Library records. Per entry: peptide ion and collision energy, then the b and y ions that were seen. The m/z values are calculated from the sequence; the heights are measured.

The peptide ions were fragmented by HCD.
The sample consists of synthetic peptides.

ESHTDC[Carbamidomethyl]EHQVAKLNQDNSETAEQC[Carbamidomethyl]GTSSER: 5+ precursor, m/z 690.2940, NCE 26
[
175.119, 66 y1
217.082, 41 b2
290.140, 16 y5 2+
304.162, 38 y2
354.141, 42 b3
391.194, 151 y3
398.666, 194 y7 2+
455.188, 28 b4
462.696, 125 y8 2+
478.226, 352 y4
498.677, 42 b8 2+
527.217, 32 y9 2+
562.707, 70 b9 2+
579.273, 234 y5
612.241, 65 b10 2+
631.611, 24 b16 3+
636.295, 1000 y6
647.759, 62 b11 2+
669.626, 73 b17 3+
698.636, 128 b18 3+
711.807, 19 b12 2+
718.650, 17 y19 3+
741.650, 273 b19 3+
742.329, 218 y20 3+
775.333, 358 b20 3+
778.318, 179 y14 2+
796.325, 766 y7
799.012, 156 b21 3+
825.370, 25 b14 2+
842.026, 156 b22 3+
924.384, 165 y8
946.913, 38 b16 2+
1003.935, 27 b17 2+
1053.427, 52 y9
1111.972, 59 b19 2+
1112.990, 45 y20 2+
1162.496, 35 b20 2+
1198.014, 27 b21 2+
1262.536, 22 b22 2+
]

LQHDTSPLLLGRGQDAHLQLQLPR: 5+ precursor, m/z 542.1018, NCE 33
[
175.119, 61 y1
242.150, 102 b2
247.622, 20 b4 2+
272.172, 162 y2
298.145, 29 b5 2+
313.703, 6 y5 2+
341.661, 25 b6 2+
379.209, 77 b3
385.256, 131 y3
390.188, 156 b7 2+
434.274, 23 y7 2+
446.730, 26 b8 2+
494.236, 73 b4
502.804, 153 y8 2+
511.287, 21 y13 3+
513.314, 247 y4
530.294, 230 y14 3+
538.322, 375 y9 2+
567.988, 520 y15 3+
588.325, 15 b11 2+
595.836, 84 y10 2+
605.683, 1000 y16 3+
613.987, 13 b17 3+
626.398, 392 y5
643.378, 314 y17 3+
659.865, 22 y11 2+
675.729, 297 y18 3+
682.315, 380 b6
688.376, 31 y12 2+
694.368, 26 b19 3+
704.739, 14 y19 3+
738.422, 39 y20 3+
754.457, 572 y6
766.426, 14 y13 2+
779.368, 24 b7
794.937, 46 y14 2+
812.443, 68 b22 3+
851.479, 95 y15 2+
867.541, 424 y7
892.452, 126 b8
908.021, 94 y16 2+
964.563, 42 y17 2+
1004.600, 26 y8
1075.637, 13 y9
]

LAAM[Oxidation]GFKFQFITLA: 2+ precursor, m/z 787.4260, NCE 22
[
203.139, 208 y2
304.187, 374 y3
403.201, 81 b4
417.271, 112 y4
579.294, 311 b10 2+
607.291, 188 b6
635.836, 279 b11 2+
686.360, 1000 b12 2+
742.902, 297 b13 2+
1157.581, 149 b10
1270.665, 388 b11
1371.713, 113 b12
]

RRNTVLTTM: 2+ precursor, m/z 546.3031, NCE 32
[
150.058, 528 y1
251.106, 1000 y2
264.654, 144 b4 2+
313.210, 65 b2
314.188, 296 b5 2+
352.154, 152 y3
370.730, 518 b6 2+
421.254, 685 b7 2+
427.252, 75 b3
471.778, 692 b8 2+
627.369, 93 b5
740.453, 123 b6
935.498, 83 y8
]

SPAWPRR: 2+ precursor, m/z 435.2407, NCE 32
[
175.119, 978 y1
185.092, 524 b2
256.129, 712 b3
307.680, 291 y4 2+
343.198, 224 y5 2+
391.725, 1000 y6 2+
428.273, 732 y3
442.208, 74 b4
614.352, 253 y4
685.389, 288 y5
695.362, 218 b6
]

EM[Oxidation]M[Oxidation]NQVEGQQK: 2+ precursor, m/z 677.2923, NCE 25
[
147.113, 266 y1
275.171, 381 y2
277.085, 173 b2
460.251, 653 y4
539.253, 246 y9 2+
589.294, 1000 y5
688.362, 577 y6
930.464, 170 y8
1077.499, 342 y9
]

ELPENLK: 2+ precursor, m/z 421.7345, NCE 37
[
147.113, 565 y1
243.134, 70 b2
260.197, 309 y2
300.671, 803 y5 2+
340.187, 34 b3
357.213, 242 y6 2+
374.240, 609 y3
503.282, 695 y4
600.335, 1000 y5
]

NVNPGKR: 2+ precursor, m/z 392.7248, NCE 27
[
175.119, 124 y1
214.119, 384 b2
229.148, 48 y4 2+
286.169, 144 y5 2+
303.214, 7 y2
328.162, 69 b3
335.703, 64 y6 2+
360.235, 31 y3
457.288, 711 y4
571.331, 1000 y5
670.399, 33 y6
]

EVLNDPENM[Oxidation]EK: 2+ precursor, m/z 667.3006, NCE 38
[
147.113, 103 y1
229.118, 768 b2
276.155, 92 y2
382.168, 157 y6 2+
423.191, 260 y3
537.234, 354 y4
666.276, 138 y5
763.329, 1000 y6
878.356, 151 y7
992.399, 128 y8
]

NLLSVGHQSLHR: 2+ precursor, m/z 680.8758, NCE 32
[
175.119, 210 y1
228.134, 630 b2
312.178, 97 y2
341.218, 286 b3
389.209, 42 y6 2+
417.720, 128 y7 2+
425.262, 23 y3
428.250, 100 b4
467.254, 107 y8 2+
510.770, 335 y9 2+
512.294, 175 y4
567.312, 503 y10 2+
623.854, 96 y11 2+
640.353, 182 y5
721.399, 34 b7
777.411, 220 y6
834.433, 792 y7
933.501, 375 y8
1020.533, 1000 y9
1133.617, 416 y10
1186.633, 35 b11
]